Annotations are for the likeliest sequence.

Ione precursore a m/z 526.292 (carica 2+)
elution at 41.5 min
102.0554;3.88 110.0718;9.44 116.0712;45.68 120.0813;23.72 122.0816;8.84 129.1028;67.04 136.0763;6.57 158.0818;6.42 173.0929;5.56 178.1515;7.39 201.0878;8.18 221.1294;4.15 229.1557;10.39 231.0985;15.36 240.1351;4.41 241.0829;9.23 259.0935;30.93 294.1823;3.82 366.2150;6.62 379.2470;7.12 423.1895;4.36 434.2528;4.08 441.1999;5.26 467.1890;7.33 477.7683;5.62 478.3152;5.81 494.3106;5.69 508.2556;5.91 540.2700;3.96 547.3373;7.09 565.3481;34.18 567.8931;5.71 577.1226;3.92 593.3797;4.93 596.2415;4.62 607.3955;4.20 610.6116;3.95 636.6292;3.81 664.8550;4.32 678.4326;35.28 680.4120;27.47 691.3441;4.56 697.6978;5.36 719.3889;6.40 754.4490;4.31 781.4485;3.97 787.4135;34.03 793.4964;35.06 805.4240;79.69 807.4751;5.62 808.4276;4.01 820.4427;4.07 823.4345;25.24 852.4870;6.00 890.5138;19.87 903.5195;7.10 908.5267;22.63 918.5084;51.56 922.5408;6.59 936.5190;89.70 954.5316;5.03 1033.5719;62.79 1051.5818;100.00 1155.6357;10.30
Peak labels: y1 +P = 116.0712 | y2 +L = 229.1557 | y3 +H = 366.2150 | y4 +K = 494.3106 | y5 +V = 593.3797 | y6 +S = 680.4120 | y7 +I = 793.4964 | y8 +E = 922.5408 | b2 +EE = 259.0935 | b7 = 823.4345 | b8 +L = 936.5190 | b2-18 = 241.0829 | b4-18 = 441.1999 | b5-18 = 540.2700 | b7-18 = 805.4240 | b8-18 = 918.5084 | a1 = 102.0554 | a2 = 231.0985 | a8 = 908.5267 | precursor = 1051.5818 | internal KHL = 379.2470 | internal VKHL = 478.3152 | immonium H = 110.0718
Matches:
1) EEISVKHLP	0.99
Theoretical neutral mass: 1050.5710 Da
Intensity explained: 56%
Bonds covered: 8 of 8
Taxon: Homo sapiens
Observed mass: 1050.569 Da
Stretches of unproven order: none

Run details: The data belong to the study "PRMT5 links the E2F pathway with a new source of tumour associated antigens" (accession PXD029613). Organism(s): Homo sapiens. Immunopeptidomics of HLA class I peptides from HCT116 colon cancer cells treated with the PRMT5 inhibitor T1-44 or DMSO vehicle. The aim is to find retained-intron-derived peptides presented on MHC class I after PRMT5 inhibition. The sample: strain: HCT116; material: colon cancer cells. No digest: the peptides were measured without adding a protease. Measured on Orbitrap Fusion Lumos.